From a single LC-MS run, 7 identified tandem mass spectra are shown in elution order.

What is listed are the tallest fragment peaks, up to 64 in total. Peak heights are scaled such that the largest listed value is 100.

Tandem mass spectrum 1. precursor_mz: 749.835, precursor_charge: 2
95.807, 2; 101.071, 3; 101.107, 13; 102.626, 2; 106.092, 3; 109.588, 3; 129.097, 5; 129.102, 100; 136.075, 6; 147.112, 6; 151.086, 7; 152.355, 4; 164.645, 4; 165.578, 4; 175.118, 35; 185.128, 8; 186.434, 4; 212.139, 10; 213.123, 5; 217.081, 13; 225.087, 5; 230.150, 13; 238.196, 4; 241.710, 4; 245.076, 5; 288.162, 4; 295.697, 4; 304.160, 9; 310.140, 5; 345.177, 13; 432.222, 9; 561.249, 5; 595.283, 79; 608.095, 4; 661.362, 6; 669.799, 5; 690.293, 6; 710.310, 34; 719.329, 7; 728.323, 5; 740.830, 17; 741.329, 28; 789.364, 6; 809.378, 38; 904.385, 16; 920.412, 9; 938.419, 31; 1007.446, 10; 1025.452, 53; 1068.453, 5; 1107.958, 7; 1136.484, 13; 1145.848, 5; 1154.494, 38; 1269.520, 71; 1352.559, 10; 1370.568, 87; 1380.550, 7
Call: KTDESEVDYQER
Confidence: near certain, 99%
Peaks accounted for:
mz,ion
175.118,y1+
304.160,y2+
432.222,y3+
595.283,y4+
710.310,y5+
809.378,y6+
938.419,y7+
1025.452,y8+
1154.494,y9+
1269.520,y10+
1370.568,y11+
230.150,b2+
345.177,b3+
561.249,b5+
690.293,b6+
789.364,b7+
904.385,b8+
920.412,y7-H2O+
1007.446,y8-H2O+
1136.484,y9-H2O+
1352.559,y11-H2O+
212.139,b2-H2O+
213.123,b2-NH3+
101.107,a1+
740.830,prec-H2O++
741.329,prec-NH3++
217.081,int TD
245.076,int DE
101.071,imm Q
136.075,imm Y

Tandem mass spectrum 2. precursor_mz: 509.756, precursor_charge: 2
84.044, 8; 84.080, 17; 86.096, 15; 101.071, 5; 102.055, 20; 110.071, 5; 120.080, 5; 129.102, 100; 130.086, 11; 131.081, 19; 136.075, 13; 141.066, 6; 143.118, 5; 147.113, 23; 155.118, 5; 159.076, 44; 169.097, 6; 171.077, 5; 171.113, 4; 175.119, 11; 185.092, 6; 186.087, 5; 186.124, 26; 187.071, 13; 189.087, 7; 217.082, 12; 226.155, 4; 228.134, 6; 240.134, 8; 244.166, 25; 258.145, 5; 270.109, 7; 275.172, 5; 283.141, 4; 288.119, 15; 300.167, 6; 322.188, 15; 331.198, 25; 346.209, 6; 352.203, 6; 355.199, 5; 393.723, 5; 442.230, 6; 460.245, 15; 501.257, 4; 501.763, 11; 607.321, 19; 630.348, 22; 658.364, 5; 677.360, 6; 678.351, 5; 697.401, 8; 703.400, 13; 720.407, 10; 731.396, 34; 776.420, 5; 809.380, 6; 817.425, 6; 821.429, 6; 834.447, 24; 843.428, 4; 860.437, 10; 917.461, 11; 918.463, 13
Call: TGETGIESPK
Confidence: near certain, 99%
Peaks accounted for:
mz,ion
147.113,y1+
244.166,y2+
331.198,y3+
460.245,y4+
630.348,y6+
731.396,y7+
860.437,y8+
917.461,y9+
159.076,b2+
288.119,b3+
129.102,y1-H2O+
130.086,y1-NH3+
226.155,y2-H2O+
442.230,y4-H2O+
141.066,b2-H2O+
270.109,b3-H2O+
131.081,a2+
84.044,imm E-H2O
84.080,imm K-NH3
86.096,imm L/I
102.055,imm E
918.463,y9+ isotope

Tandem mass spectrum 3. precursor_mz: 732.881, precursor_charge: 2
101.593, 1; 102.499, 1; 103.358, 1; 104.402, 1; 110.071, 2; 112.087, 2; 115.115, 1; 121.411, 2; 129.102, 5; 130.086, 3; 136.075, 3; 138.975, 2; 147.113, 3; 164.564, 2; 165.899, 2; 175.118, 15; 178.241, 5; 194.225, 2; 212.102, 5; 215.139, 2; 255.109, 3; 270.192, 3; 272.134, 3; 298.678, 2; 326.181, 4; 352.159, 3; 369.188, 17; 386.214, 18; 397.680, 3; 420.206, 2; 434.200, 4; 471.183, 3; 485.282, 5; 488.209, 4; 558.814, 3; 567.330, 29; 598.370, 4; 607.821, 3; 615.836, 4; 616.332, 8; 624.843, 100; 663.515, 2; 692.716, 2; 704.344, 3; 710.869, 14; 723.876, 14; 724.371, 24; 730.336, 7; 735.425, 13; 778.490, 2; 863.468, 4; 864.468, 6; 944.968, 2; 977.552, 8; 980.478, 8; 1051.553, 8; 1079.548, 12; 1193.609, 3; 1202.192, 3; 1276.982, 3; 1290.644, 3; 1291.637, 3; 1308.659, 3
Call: TDDRLEHLVPNR
Confidence: near certain, 99%
Peaks accounted for:
mz,ion
175.118,y1+
386.214,y3+
485.282,y4+
598.370,y5+
735.425,y6+
864.468,y7+
977.552,y8+
567.330,y9++
624.843,y10++
488.209,b4+
730.336,b6+
434.200,b7++
980.478,b8+
1079.548,b9+
1290.644,b11+
272.134,y2-NH3+
369.188,y3-NH3+
558.814,y9-NH3++
615.836,y10-H2O++
616.332,y10-NH3++
471.183,b4-NH3+
1051.553,a9+
723.876,prec-H2O++
724.371,prec-NH3++
212.102,int PN
270.192,int RL
110.071,imm H
112.087,imm R-NH3
1291.637,b11+ isotope

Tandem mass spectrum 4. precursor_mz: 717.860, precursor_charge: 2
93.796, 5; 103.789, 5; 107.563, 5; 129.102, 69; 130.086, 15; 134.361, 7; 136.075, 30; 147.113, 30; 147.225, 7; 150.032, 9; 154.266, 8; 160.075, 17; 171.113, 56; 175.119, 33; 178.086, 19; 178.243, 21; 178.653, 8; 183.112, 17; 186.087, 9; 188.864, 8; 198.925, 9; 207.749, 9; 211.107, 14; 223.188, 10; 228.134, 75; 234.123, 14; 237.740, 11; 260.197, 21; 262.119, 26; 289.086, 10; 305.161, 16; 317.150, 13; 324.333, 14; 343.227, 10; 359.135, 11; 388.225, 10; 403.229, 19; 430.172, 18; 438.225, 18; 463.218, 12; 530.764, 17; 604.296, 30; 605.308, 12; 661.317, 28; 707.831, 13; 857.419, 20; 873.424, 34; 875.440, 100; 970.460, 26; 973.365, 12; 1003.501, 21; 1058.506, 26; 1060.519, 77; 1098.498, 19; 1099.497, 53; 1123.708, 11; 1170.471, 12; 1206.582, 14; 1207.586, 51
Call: INFGGAPSC[Carbamidomethyl]KIDR
Confidence: near certain, 99%
Peaks accounted for:
mz,ion
175.119,y1+
403.229,y3+
875.440,y7+
438.225,y7++
1003.501,y9+
1060.519,y10+
530.764,y10++
1207.586,y11+
604.296,y11++
661.317,y12++
228.134,b2+
211.107,b2-NH3+
186.087,int GGA
262.119,int FGG

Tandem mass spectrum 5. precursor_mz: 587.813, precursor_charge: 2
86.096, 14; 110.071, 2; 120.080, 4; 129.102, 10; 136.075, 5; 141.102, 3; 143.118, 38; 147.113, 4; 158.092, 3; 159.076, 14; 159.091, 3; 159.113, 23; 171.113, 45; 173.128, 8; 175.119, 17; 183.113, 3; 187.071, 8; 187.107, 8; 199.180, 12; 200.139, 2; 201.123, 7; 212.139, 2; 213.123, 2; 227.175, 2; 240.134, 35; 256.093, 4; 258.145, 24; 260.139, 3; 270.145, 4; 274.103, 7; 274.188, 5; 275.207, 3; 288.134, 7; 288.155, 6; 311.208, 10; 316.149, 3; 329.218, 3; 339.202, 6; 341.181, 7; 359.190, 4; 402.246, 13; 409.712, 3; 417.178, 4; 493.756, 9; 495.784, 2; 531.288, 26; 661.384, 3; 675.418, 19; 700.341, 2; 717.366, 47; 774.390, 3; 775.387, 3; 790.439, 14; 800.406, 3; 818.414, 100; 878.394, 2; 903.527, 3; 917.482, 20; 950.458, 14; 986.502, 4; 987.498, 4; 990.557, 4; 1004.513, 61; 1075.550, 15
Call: VASVTWEQVR
Confidence: near certain, 99%
Peaks accounted for:
mz,ion
175.119,y1+
274.188,y2+
402.246,y3+
531.288,y4+
717.366,y5+
359.190,y5++
818.414,y6+
409.712,y6++
917.482,y7+
1004.513,y8+
1075.550,y9+
171.113,b2+
258.145,b3+
158.092,y1-NH3+
700.341,y5-NH3+
800.406,y6-H2O+
986.502,y8-H2O+
493.756,y8-H2O++
240.134,b3-H2O+
339.202,b4-H2O+
143.118,a2+
159.076,int AS
159.113,int SV-CO
173.128,int VT-CO
183.113,int VT-H2O
187.107,int SV
201.123,int VT
260.139,int TW-CO
270.145,int SVT-H2O
288.134,int TW
288.155,int SVT
417.178,int TWE
159.091,imm W
987.498,y8-H2O+ isotope

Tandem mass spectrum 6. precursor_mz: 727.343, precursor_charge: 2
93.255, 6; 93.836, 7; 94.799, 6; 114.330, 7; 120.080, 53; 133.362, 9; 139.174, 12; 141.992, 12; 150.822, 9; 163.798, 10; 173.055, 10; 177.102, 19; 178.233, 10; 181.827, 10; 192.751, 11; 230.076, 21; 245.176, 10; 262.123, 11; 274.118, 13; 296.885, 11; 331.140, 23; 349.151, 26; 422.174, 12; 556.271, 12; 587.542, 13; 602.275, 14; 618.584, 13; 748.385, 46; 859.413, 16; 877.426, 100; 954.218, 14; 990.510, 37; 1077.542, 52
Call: GDGFSIEGSTNIEK
Confidence: very likely, 90%
Peaks accounted for:
mz,ion
748.385,y7+
877.426,y8+
990.510,y9+
1077.542,y10+
173.055,b2+
230.076,b3+
859.413,y8-H2O+
120.080,imm F

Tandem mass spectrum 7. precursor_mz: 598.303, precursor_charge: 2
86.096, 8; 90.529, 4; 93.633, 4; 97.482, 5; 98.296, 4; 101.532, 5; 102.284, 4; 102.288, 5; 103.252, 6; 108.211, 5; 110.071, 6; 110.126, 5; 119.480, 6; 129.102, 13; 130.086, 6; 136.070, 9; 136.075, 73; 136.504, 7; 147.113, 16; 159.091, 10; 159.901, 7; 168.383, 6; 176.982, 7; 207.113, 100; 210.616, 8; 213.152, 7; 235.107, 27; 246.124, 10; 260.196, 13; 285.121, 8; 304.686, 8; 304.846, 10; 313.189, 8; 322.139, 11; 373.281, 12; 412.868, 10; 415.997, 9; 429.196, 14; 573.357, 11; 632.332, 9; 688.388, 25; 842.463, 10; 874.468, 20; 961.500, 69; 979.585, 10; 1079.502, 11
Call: AYSWDAELLK
Confidence: near certain, 99%
Peaks accounted for:
mz,ion
147.113,y1+
260.196,y2+
373.281,y3+
573.357,y5+
688.388,y6+
874.468,y7+
961.500,y8+
235.107,b2+
322.139,b3+
129.102,y1-H2O+
130.086,y1-NH3+
207.113,a2+
429.196,int DAEL
86.096,imm L/I
136.075,imm Y
159.091,imm W

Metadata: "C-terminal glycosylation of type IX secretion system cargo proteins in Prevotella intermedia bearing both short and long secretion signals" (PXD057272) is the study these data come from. The analysed material came from Prevotella intermedia ATCC 25611 = DSM 20706. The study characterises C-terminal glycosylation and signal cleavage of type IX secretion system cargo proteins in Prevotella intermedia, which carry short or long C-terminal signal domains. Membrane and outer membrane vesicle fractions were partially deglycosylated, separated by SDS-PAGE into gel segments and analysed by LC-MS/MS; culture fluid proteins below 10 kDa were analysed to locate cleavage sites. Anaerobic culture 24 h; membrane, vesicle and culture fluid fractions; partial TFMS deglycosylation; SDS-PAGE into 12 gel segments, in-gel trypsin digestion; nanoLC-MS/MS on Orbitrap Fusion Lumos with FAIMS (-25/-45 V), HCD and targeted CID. Recorded for this sample: strain: ATCC 25611; medium: brain-heart infusion and tryptic soy broth with hemin, vitamin K and cysteine; time: 24 h growth. Protein cleavage by trypsin. Acquired on Orbitrap Fusion Lumos.